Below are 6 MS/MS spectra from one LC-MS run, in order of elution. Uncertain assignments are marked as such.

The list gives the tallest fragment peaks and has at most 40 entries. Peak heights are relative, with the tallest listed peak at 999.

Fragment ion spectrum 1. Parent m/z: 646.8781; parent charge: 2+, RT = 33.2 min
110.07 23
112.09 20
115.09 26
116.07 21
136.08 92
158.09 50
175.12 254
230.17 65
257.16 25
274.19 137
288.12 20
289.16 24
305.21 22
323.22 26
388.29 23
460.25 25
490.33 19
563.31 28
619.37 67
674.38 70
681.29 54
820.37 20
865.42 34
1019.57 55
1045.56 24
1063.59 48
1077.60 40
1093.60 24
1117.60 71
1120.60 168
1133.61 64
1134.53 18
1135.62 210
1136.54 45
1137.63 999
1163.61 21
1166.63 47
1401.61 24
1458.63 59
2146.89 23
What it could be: {"[TMTpro]-KGEITGEVR": "weak", "K[TMTpro]GEITGEVR": "very weak", "K[TMTpro]GELTGEVR": "very weak"}
Observed mass: 1291.742 Da
Fragment assignments (first sequence): 175.12 [y1], 274.19 [y2], 460.25 [y4], 674.38 [y6], 490.33 [b2], 619.37 [b3], 1019.57 [b7], 158.09 [y1-NH3], 257.16 [y2-NH3], 288.12 [TGE internal], 112.09 [R-NH3 immonium], 305.21 [intact tag]

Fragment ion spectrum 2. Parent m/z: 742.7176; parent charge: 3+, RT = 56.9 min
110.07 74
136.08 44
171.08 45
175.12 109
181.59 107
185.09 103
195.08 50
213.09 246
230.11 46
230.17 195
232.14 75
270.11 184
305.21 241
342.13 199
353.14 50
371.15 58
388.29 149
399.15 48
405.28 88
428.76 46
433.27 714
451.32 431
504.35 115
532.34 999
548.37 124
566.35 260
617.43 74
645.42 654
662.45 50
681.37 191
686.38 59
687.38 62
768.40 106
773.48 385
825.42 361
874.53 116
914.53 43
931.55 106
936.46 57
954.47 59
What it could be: {"[TMTpro]-QVIQTGPDEEGSDDK[TMTpro]": "very strong"}
Molecular formula: C81[13C]14H154N20[15N]4O36; Protein: Importin-7 (Ipo7, Q9EPL8); Observed mass: 2225.131 Da; Peptide ends: one end was not made by the enzyme; Order not fixed by the main ion series: P7-E9
Fragment assignments: 451.32 [y1], 566.35 [y2], 681.37 [y3], 768.40 [y4], 825.42 [y5], 954.47 [y6], 433.27 [b1], 532.34 [b2], 645.42 [b3], 773.48 [b4], 874.53 [b5], 931.55 [b6], 936.46 [y6-H2O], 914.53 [b6-NH3], 405.28 [a1], 504.35 [a2], 617.43 [a3], 185.09 [PD-CO internal], 213.09 [PD internal], 230.11 [QT internal], 270.11 [GPD internal], 342.13 [PDE internal], 371.15 [TGPD internal], 399.15 [GPDE internal], 305.21 [intact tag]

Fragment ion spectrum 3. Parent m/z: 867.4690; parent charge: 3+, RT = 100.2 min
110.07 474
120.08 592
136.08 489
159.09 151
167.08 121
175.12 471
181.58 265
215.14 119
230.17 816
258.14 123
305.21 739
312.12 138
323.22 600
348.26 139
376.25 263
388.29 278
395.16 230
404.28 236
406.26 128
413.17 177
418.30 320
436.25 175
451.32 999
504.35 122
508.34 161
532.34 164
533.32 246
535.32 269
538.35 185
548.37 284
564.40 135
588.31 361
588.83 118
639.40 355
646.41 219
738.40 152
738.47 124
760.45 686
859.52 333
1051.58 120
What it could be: {"[TMTpro]-VELNVSC[Carbamidomethyl]NNLLDADVTSK[TMTpro] as its M+1 isotope": "very strong"}
Molecular formula: C98[13C]14H189N25[15N]4O38S; Protein: Copine-3 (Cpne3, Q8BT60); Observed mass: 2599.385 Da (M+1 peak); Order not fixed by the main ion series: S6-D14
Fragment assignments: 451.32 [y1], 538.35 [y2], 639.40 [y3], 738.47 [y4], 404.28 [b1], 533.32 [b2], 646.41 [b3], 760.45 [b4], 859.52 [b5], 305.21 [intact tag]

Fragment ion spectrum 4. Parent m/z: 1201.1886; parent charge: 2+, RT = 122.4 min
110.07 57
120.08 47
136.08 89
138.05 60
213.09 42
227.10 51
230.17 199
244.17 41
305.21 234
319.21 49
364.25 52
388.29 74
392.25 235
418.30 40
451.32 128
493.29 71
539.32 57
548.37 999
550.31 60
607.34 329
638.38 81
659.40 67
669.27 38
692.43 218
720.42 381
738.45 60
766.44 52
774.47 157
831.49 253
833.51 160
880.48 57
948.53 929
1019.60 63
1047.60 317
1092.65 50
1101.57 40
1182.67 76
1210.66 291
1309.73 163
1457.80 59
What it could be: {"[TMTpro]-STGGILDVYVFLGPEPK[TMTpro] as its M+1 isotope": "very strong"}
Molecular formula: C100[13C]14H180N20[15N]4O31; Protein: Lysosomal alpha-glucosidase (Gaa, P70699); Observed mass: 2400.363 Da (M+1 peak); Order not fixed by the main ion series: F11-L12, P14-E15
Fragment assignments: 451.32 [y1], 548.37 [y2], 774.47 [y4], 831.49 [y5], 392.25 [b1], 493.29 [b2], 550.31 [b3], 607.34 [b4], 720.42 [b5], 833.51 [b6], 948.53 [b7], 1047.60 [b8], 1210.66 [b9], 1309.73 [b10], 659.40 [y3-H2O], 364.25 [a1], 692.43 [a5], 1019.60 [a8], 1182.67 [a9], 227.10 [PE internal], 120.08 [F immonium], 136.08 [Y immonium], 305.21 [intact tag]

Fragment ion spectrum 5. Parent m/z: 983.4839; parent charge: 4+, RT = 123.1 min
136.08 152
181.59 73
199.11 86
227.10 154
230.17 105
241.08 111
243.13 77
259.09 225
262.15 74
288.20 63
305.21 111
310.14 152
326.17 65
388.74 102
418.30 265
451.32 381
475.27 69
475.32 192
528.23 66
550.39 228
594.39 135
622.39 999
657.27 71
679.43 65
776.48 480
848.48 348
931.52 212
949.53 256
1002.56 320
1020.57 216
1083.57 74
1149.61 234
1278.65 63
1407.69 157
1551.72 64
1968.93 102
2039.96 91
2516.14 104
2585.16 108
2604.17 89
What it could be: {"[TMTpro]-IGFPETAEEELEEIASENSDSIYSSTPEVK[TMTpro] + a sodium ion in place of a proton (+21.982 Da) (site open)": "strong"}
Protein: Serine-threonine kinase receptor-associated protein (Strap, Q9Z1Z2); Observed mass: 3929.906 Da
Fragment assignments: 451.32 [y1], 550.39 [y2], 679.43 [y3], 776.48 [y4], 388.74 [y4^2], 1968.93 [y15], 2039.96 [y16], 418.30 [b1], 475.32 [b2], 622.39 [b3], 848.48 [b5], 949.53 [b6], 1020.57 [b7], 1149.61 [b8], 1278.65 [b9], 1407.69 [b10], 2604.17 [b21], 931.52 [b6-H2O], 1002.56 [b7-H2O], 594.39 [a3], 199.11 [TP internal], 227.10 [PE internal], 241.08 [EE-H2O internal], 243.13 [EL internal], 259.09 [EE internal], 326.17 [PEV internal], 528.23 [PETAE internal], 657.27 [PETAEE internal], 136.08 [Y immonium], 305.21 [intact tag]

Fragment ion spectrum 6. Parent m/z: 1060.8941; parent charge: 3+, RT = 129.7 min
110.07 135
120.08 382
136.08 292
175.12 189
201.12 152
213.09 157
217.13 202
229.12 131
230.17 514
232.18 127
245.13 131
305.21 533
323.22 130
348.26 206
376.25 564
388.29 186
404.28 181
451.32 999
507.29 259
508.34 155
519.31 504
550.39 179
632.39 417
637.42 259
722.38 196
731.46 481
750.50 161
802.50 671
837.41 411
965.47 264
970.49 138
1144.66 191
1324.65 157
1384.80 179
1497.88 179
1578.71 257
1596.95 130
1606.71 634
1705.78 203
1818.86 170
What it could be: {"[TMTpro]-AMSQDGASQFQEVILQELELSVK[TMTpro] + a sodium ion in place of a proton (+21.982 Da) (site open)": "strong"}
Protein: UTP--glucose-1-phosphate uridylyltransferase (Ugp2, Q91ZJ5); Observed mass: 3179.660 Da
Fragment assignments: 451.32 [y1], 550.39 [y2], 637.42 [y3], 750.50 [y4], 376.25 [b1], 507.29 [b2], 722.38 [b4], 837.41 [b5], 965.47 [b7], 1606.71 [b12], 1705.78 [b13], 1818.86 [b14], 348.26 [a1], 1578.71 [a12], 201.12 [LS internal], 120.08 [F immonium], 305.21 [intact tag]

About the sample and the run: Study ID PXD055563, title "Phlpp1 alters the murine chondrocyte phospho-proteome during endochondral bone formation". Species of origin: Mus musculus. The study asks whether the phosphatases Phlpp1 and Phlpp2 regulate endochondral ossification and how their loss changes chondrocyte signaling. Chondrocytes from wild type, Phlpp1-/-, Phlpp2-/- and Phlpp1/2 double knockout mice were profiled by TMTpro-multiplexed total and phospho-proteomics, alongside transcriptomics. Recorded for this sample: material: chondrocytes; extract: total protein (unenriched); fraction: 03. The peptides result from digestion with trypsin. Instrument used: Orbitrap Fusion Lumos.